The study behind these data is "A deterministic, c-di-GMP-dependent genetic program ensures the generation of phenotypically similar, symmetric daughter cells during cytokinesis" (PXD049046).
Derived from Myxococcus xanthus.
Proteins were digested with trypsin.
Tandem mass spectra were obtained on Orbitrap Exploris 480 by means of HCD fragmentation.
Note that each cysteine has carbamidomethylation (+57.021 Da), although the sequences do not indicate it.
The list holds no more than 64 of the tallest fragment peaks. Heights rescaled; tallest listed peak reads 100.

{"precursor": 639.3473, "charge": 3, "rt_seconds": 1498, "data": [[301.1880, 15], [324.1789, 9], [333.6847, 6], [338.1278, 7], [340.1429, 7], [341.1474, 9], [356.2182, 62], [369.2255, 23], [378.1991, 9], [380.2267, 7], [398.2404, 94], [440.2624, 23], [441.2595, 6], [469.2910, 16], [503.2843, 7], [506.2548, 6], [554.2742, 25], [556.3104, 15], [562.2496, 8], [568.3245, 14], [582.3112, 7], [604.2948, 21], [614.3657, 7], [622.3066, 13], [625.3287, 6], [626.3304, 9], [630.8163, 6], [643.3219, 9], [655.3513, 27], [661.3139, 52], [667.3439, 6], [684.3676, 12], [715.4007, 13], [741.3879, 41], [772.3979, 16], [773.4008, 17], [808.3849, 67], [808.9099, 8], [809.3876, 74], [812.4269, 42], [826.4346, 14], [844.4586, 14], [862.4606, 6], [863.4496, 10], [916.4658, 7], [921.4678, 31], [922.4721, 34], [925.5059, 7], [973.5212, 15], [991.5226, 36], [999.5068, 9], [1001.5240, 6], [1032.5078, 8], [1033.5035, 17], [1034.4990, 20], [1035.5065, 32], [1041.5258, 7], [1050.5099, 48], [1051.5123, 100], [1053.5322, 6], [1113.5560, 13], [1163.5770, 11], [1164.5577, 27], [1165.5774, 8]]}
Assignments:
301.1880  y3
398.2404  y4
556.3104  y6
684.3676  y7
741.3879  y8
812.4269  y9
925.5059  y10
506.2548  b4
844.4586  b8
991.5226  b9
380.2267  y4-H2O
667.3439  y7-NH3
333.6847  y7-H2O++
826.4346  b8-H2O
973.5212  b9-H2O
Potential peptides: {"EFTKPIAGFIAGQSAPPGK": "secure, 99%"}
Formula: C89H138N22O25
Calculated monoisotopic mass: 1915.0203 Da
Explained intensity: 25%
Bond coverage: 9 of 18
Protein match: Succinate--CoA ligase [ADP-forming] subunit alpha (sucD, A0AAE6G0G7)
Order not fixed by the main ion series: E1-K4, P5-G8, S14-A15, P17-K19
Probable co-eluting peptide: IIEIFGPESSGK, 2+, precursor 638.84. Ions: b3 356.2182, y4 378.1991, y6 604.2948, y7 661.3139, y8 808.3849, y9 921.4678, y10 1050.5099